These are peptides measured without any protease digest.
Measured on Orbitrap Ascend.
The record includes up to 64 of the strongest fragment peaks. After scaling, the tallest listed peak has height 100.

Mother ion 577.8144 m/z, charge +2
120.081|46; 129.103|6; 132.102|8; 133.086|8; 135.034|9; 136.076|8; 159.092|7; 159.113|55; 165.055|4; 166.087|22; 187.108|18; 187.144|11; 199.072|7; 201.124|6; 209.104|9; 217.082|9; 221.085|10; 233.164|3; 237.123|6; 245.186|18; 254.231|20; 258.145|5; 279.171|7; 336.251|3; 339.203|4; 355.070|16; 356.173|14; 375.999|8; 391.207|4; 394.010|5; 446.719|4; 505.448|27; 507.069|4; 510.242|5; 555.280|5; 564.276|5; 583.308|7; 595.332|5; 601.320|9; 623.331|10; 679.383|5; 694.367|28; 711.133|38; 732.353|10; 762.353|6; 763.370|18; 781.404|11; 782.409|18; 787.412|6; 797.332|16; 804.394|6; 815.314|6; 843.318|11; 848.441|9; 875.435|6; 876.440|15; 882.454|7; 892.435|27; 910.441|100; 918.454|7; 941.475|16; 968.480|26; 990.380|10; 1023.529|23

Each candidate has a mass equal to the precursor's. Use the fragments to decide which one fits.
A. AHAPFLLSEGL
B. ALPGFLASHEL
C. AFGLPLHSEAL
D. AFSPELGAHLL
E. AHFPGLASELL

E. Count the b and y ions that match: 3 for A, 3 for B, 2 for C, 4 for D and 11 for E.

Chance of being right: 99%
Matched peaks: y1 (132.102), y2 (245.186), b2 (209.104), b3 (356.173), b5 (510.242), b6 (623.331), b7 (694.367), b8 (781.404), b8++ (391.207), b9 (910.441), b10 (1023.529), b9-H2O (892.435), b9-H2O++ (446.719), a6 (595.332), a9 (882.454), internal PGLA (339.203), internal PGLASE (555.280), imm(F) (120.081)